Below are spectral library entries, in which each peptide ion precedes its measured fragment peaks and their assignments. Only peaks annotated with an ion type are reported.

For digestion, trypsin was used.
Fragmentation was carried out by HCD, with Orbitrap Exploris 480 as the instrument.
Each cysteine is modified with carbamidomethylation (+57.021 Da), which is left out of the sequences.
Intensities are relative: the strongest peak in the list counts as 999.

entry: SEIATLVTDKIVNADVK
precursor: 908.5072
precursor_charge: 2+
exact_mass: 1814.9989
masses: [129.102, 130.086, 147.113, 217.082, 246.181, 330.166, 361.209, 401.202, 484.240, 502.248, 546.289, 597.324, 615.337, 645.358, 696.391, 708.410, 714.403, 743.929, 758.443, 800.469, 800.973, 886.533, 899.501, 1001.563, 1102.610, 1171.655, 1201.679, 1270.733, 1314.763, 1415.810, 1486.837, 1570.828]
heights: [374, 149, 484, 643, 817, 569, 138, 292, 449, 340, 271, 515, 218, 243, 135, 241, 181, 336, 183, 248, 286, 301, 401, 282, 999, 213, 851, 161, 393, 380, 246, 406]
assignment: ["y1-18", "y1-17", "y1", "b2", "y2", "b3", "y3", "b4", "b5-18", "b5", "y5", "b6-18", "b6", "y6", "b7-18", "y13^2", "b7", "y14^2", "y7", "y15^2", "y15^2 13C", "y8", "parent-18^2", "y9", "y10", "b11", "y11", "b12", "y12", "y13", "y14", "b15"]
ID confidence: 99%

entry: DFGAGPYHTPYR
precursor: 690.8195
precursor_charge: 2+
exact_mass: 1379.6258
masses: [110.071, 120.081, 136.076, 175.119, 235.107, 263.102, 320.124, 435.235, 495.743, 531.263, 536.283, 559.772, 633.307, 673.339, 681.816, 933.458, 990.478, 1118.537]
heights: [331, 972, 250, 414, 999, 368, 736, 638, 689, 268, 528, 711, 430, 569, 533, 688, 822, 521]
assignment: ["imm. H", "imm. F", "imm. Y", "y1", "a2", "b2", "b3", "y3", "y8^2", "y9^2", "y4", "y10^2", "y11^2", "y5", "parent-18^2", "y7", "y8", "y10"]
ID confidence: 99%